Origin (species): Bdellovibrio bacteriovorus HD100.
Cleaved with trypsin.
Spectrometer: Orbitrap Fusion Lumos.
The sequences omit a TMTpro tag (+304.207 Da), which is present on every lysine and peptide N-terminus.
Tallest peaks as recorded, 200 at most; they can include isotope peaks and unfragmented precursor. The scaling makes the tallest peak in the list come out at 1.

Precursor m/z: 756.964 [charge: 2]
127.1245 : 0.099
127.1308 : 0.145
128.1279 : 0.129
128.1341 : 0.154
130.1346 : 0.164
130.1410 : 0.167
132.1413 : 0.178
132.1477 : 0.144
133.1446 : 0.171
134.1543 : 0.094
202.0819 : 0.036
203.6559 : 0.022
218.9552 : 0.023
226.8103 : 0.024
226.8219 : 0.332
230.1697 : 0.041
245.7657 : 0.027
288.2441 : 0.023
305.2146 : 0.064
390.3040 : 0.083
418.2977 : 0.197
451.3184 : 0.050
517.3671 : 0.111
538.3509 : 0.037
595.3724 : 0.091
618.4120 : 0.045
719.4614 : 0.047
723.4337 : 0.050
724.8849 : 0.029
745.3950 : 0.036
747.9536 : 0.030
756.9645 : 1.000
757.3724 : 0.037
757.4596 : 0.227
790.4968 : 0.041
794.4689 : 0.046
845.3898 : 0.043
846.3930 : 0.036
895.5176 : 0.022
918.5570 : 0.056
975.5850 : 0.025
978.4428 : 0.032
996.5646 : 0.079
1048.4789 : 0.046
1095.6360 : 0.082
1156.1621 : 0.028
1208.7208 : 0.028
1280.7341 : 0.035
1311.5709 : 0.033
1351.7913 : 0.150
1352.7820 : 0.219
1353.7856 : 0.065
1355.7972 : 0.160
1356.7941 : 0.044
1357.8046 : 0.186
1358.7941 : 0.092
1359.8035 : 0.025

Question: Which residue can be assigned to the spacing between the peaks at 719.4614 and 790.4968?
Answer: A gap of 71.0354 fits alanine (A), residue mass 71.0371.

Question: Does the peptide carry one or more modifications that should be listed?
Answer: None to report.

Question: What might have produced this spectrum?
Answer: IVTTAQGSK, almost certain, 99%

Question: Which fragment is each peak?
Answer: 451.3184 y1, 538.3509 y2, 595.3724 y3, 723.4337 y4, 794.4689 y5, 895.5176 y6, 996.5646 y7, 1095.6360 y8, 418.2977 b1, 517.3671 b2, 618.4120 b3, 719.4614 b4, 790.4968 b5, 918.5570 b6, 975.5850 b7, 390.3040 a1, 747.9536 parent-H2O 2+, 756.9645 parent 2+, 305.2146 intact tag, 127.1245 tag reporter, 127.1308 tag reporter, 128.1279 tag reporter, 128.1341 tag reporter, 130.1346 tag reporter, 130.1410 tag reporter, 132.1413 tag reporter, 132.1477 tag reporter, 133.1446 tag reporter, 134.1543 tag reporter, 757.4596 parent 2+ isotope

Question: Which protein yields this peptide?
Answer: Copper-transporting ATPase copA (copA, Q6ML02), residues 320 to 328.